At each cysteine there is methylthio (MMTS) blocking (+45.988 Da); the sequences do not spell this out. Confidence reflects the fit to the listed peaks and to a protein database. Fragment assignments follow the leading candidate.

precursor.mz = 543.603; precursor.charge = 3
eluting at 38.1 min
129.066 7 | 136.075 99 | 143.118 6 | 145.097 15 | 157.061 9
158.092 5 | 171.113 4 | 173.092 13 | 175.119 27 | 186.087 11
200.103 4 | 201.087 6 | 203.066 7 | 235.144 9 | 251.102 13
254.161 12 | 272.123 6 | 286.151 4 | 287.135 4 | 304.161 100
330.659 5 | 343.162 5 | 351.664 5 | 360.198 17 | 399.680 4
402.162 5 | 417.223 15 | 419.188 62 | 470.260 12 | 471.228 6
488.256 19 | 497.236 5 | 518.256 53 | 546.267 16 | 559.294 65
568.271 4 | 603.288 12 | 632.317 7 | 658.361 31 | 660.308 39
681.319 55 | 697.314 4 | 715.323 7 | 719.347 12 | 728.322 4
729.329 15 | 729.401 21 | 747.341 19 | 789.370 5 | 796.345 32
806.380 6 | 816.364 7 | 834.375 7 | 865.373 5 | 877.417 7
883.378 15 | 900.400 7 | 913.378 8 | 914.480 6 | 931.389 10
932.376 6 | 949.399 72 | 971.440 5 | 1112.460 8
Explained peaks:
* 175.119 = y1
* 360.198 = y3
* 488.256 = y4
* 559.294 = y5
* 658.361 = y6
* 729.401 = y7
* 914.480 = y9
* 173.092 = b2
* 715.323 = b8
* 900.400 = b10
* 971.440 = b11
* 158.092 = y1-17
* 286.151 = y2-17
* 471.228 = y4-17
* 497.236 = b6-18
* 568.271 = b7-18
* 697.314 = b8-18
* 883.378 = b10-17
* 145.097 = a2
* 343.162 = int GPST
Best candidate: TAGPSTAEGQAVAQGQR
Match confidence: near certain
PTMs: none
Molecular formula: C65H109N23O26
Calculated monoisotopic mass: 1627.7914 Da
Bond coverage: 8 of 16
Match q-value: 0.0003
Protein match: Uncharacterized protein (AXG93_4751s1330, A0A176VHF4)
Location: 992-1008
Apparently also in the isolation window: RPYEGGSSDYVDER, 3+, precursor 543.91. Ions: b2 254.161, y2 304.161, b3 417.223, y3 419.188, y4 518.256, b4 546.267, b5 603.288, b6 660.308, y5 681.319, b7 747.341, y6 796.345, b8 834.375, b9 949.399, b10 1112.460

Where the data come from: Sample: Marchantia polymorpha. Protease for the digest: trypsin. Run on Orbitrap Exploris 480, fragmented with HCD.